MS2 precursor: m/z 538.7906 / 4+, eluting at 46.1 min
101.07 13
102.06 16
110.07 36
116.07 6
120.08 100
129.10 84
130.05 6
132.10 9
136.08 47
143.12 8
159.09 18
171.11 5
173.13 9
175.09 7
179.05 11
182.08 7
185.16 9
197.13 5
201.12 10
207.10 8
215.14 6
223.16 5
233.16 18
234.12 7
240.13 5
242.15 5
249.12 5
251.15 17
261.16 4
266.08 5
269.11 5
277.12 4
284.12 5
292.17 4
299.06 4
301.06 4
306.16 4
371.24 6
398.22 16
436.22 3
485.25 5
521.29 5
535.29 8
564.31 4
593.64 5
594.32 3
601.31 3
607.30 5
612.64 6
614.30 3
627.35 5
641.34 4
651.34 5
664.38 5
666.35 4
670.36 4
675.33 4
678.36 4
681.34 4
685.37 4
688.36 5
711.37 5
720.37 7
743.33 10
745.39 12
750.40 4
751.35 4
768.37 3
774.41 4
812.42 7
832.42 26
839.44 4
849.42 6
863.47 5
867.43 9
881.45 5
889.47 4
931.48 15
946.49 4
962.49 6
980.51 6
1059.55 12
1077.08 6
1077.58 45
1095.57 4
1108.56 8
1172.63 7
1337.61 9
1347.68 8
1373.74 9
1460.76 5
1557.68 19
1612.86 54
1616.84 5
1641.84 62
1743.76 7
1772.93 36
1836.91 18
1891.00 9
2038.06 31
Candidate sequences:
#1 IFLHPGESVIQVSGKYKSY (99%)
Calculated mass: 2151.1364 Da | Mass error: -1.5 ppm | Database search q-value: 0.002 | Source protein: Zymogen granule membrane protein 16 (Zg16, Q8K0C5) | Protein positions: 86-104 | Species: Mus musculus | Measured neutral mass: 2151.133 Da
Identified fragments: 120.08 (F immonium), 1641.84 (y15), 136.08 (Y immonium), 110.07 (H immonium), 832.42 (y7), 233.16 (a2), 398.22 (FLH internal), 102.06 (E immonium), 931.48 (y8), 101.07 (Q immonium), 745.39 (y6), 1059.55 (y9), 1172.63 (y10), 812.42 (y15-H2O(2+)), 182.08 (y1), 980.51 (b9), 688.36 (y5), 593.64 (y16(3+)), 881.45 (b8), 627.35 (y11-H2O(2+)), 284.12 (PGE internal), 269.11 (y2), 946.49 (y17(2+)), 261.16 (b2), 436.22 (SGKY internal)

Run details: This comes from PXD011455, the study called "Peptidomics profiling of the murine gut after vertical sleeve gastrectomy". The sample originates from Mus musculus. Sample conditions: extract: 80% acetonitrile supernatant, HLB solid phase extraction, reduced and alkylated peptides. The peptides were measured without protease digestion. Data were collected on Q Exactive.